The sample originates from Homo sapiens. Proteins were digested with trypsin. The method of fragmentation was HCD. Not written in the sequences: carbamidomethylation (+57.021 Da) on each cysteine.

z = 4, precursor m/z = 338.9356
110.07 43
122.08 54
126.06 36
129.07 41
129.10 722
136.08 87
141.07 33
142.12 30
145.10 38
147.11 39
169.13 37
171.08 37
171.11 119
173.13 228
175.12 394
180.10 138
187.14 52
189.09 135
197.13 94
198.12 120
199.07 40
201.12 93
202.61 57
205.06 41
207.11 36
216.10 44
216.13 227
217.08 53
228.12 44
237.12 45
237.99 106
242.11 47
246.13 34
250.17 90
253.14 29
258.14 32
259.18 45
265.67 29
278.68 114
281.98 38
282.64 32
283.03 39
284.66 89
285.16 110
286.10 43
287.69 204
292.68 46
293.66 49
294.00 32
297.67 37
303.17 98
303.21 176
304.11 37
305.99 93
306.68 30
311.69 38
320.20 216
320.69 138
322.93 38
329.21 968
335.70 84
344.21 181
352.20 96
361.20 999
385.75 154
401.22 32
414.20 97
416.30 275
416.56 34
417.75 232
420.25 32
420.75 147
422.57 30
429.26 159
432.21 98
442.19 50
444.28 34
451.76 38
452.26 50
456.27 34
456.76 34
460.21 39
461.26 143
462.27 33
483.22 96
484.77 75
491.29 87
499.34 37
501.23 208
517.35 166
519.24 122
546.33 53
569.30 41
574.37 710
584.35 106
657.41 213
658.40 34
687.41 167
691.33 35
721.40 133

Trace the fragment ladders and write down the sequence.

Charge 4+ and m/z 338.9356 put the neutral mass of the precursor at 1351.713 Da.

Reading the y ions from the C-terminus, with water plus a proton (19.018) as the start:
y1 175.12: +156.10 = R
y2 303.21: +128.09 = K
y3 416.30: +113.09 = L/I
y4 517.35: +101.05 = T
y5 574.37: +57.02 = G
y6 721.40: +147.03 = M(+15.99)
Subtract the last y ion from the whole peptide (MH+): 631.32 = a gap, left open

Stepping through the b ions from the N-terminus, beginning from a proton (1.007):
b2 216.13: +215.12 = a gap that fits K + S (order open)
b3 303.17: +87.04 = S
b4 432.21: +129.04 = E
b5 519.24: +87.03 = S

The complement of y 721.40 lies 113.09 from b 519.24: L/I

Reading, N- to C-terminus: [215.12]SESLM(ox)GTLKR (unresolved stretches are given as masses). L is written for L/I.

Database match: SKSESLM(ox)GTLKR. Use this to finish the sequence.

215.12 Da is SK, whose residues add up to 215.127.
Total: 1351.713 Da calculated, 1351.713 Da from the precursor.

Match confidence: very high, 99%
Fragment ions: y6 2+ (361.20) | y6-CH4SO 2+ (329.21) | y5 (574.37) | y1 (175.12) | y3 (416.30) | y7 2+ (417.75) | int SL-CO (173.13) | b2 (216.13) | y6-CH4SO (657.41) | b5-H2O (501.23) | y5 2+ (287.69) | y2 (303.21) | y4 (517.35) | y8-CH4SO 2+ (429.26) | y7-CH4SO 2+ (385.75) | y8 2+ (461.26) | int SE-CO (189.09) | y6 (721.40) | b5 (519.24) | b2-H2O (198.12) | y5-H2O 2+ (278.68) | b3-H2O (285.16) | b3 (303.17) | b4 (432.21) | b4-H2O (414.20) | y6-H2O 2+ (352.20) | int SL (201.12) | y4-H2O 2+ (250.17) | int SE (217.08) | y8-H2O 2+ (452.26) | y4 2+ (259.18) | int SES-H2O (286.10) | int M(ox)G (205.06) | y10 2+ (569.30) | int SE-H2O (199.07) | int SES (304.11) | y4-H2O (499.34) | y11 3+ (422.57)